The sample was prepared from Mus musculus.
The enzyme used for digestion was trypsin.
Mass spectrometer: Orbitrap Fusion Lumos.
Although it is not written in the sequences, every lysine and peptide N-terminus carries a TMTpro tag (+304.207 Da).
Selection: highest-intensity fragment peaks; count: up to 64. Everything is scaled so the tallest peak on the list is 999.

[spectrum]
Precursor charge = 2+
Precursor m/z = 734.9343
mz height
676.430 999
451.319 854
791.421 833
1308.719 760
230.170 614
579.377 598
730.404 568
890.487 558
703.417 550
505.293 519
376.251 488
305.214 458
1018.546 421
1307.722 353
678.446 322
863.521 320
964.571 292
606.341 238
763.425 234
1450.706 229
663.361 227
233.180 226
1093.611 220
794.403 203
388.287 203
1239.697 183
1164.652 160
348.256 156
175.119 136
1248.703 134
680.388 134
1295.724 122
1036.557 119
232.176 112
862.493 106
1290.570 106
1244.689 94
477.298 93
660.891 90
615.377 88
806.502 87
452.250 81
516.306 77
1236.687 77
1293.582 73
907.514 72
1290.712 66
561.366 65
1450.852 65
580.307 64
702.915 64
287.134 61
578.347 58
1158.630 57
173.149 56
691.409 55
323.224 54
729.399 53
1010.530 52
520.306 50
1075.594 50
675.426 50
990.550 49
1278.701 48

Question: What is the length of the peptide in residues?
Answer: Number of residues: 8.

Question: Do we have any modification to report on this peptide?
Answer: Modifications to report: none.

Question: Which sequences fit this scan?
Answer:
  AETGQVQK, confident

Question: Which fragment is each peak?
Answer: 451.319 is y1, 791.421 is b5, 579.377 is y2, 890.487 is b6, 505.293 is b2, 376.251 is b1, 305.214 is tag ion, 1018.546 is b7, 678.446 is y3, 863.521 is y5, 964.571 is y6, 606.341 is b3, 763.425 is a5, 663.361 is b4, 1093.611 is y7, 348.256 is a1, 862.493 is a6, 477.298 is a2, 806.502 is y4, 561.366 is y2-H2O, 287.134 is internal TGQ, 578.347 is a3, 990.550 is a7